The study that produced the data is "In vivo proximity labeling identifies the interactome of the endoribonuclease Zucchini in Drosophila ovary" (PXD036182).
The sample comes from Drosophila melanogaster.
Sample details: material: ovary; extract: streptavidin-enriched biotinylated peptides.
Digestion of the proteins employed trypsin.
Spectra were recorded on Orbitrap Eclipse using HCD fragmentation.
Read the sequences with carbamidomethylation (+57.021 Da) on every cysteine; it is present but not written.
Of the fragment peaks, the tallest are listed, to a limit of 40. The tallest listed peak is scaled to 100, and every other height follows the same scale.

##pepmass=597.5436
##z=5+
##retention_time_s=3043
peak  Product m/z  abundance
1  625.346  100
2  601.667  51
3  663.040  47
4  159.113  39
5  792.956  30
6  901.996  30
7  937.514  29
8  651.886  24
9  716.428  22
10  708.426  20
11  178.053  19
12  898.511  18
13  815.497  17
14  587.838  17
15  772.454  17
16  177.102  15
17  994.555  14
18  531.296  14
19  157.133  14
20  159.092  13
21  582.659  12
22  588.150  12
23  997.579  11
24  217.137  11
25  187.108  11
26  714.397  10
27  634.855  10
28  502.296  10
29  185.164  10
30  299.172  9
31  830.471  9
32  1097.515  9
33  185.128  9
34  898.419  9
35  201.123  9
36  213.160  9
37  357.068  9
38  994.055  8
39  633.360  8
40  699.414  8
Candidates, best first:
  LAKWTVQAVLAGSDQLKLGYVSRINPR	probable, 90%
PTMs: none
Formula: C135H223N39O37
Error: +1.6 ppm
Share of listed intensity explained: 73%
Bonds covered: 12 of 26
Observed mass: 2982.682 Da
Order not shown by the fragments: L1-A2, K3-V6, Q7-A8, S13-D14, G19-R27
Peak labels: 625.346 -> y17+++, 601.667 -> y16+++, 663.040 -> y18+++, 159.113 -> VS-CO internal, 901.996 -> y16++, 937.514 -> y17++, 651.886 -> y11++, 708.426 -> y12++, 898.511 -> b8, 587.838 -> y10++, 772.454 -> y13++, 994.555 -> y18++ M+1, 531.296 -> y9++, 157.133 -> a2, 159.092 -> immonium W, 582.659 -> y15+++, 997.579 -> b9, 187.108 -> VS internal, 185.164 -> VL-CO internal, 299.172 -> VQA internal, 185.128 -> b2, 201.123 -> TV internal, 213.160 -> VL internal, 994.055 -> y18++, 699.414 -> b6